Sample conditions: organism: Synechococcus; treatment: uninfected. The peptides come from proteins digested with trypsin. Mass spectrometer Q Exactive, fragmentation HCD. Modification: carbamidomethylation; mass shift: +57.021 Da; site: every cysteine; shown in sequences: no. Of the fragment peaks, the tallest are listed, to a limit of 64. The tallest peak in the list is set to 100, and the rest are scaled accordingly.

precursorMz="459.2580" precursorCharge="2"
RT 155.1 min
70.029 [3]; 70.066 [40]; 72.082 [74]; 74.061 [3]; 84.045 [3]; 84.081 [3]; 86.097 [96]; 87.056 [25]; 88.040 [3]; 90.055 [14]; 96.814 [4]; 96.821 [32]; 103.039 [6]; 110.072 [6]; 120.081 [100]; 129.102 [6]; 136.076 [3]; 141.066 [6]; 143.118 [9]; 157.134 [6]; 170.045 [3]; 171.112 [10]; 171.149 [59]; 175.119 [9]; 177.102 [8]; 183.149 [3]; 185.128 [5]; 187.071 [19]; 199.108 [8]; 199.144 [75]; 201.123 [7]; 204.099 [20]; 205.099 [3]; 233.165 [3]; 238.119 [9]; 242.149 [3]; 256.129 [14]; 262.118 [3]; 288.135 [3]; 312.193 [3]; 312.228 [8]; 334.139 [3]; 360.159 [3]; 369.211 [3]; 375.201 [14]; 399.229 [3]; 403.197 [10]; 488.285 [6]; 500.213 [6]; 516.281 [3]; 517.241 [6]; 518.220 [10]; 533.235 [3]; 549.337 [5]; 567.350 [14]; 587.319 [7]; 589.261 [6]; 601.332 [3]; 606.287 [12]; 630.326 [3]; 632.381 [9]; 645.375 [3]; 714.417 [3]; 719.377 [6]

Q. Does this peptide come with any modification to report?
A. Modifications to report: none.

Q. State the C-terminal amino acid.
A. Alanine, symbol A.

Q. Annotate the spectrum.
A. 90.055: y1, 204.099: y2, 606.287: y6, 719.377: y7, 199.144: b2, 312.228: b3, 567.350: b6, 714.417: b7, 187.071: y2-NH3, 334.139: y3-NH3, 589.261: y6-NH3, 549.337: b6-H2O, 171.149: a2, 171.112: PT-CO internal, 177.102: GF-CO internal, 199.108: PT internal, 205.099: GF internal, 238.119: PTG-H2O internal, 256.129: PTG internal, 262.118: FN internal, 312.193: LPT internal, 369.211: LPTG internal, 403.197: PTGF internal, 517.241: PTGFN internal, 70.066: Imm-P, 72.082: Imm-V, 74.061: Imm-T, 86.097: Imm-L/I, 87.056: Imm-N, 120.081: Imm-F

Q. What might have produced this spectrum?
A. VVLPTGFNA
ID confidence: 95%

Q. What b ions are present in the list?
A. b2, b3, b6 and b7.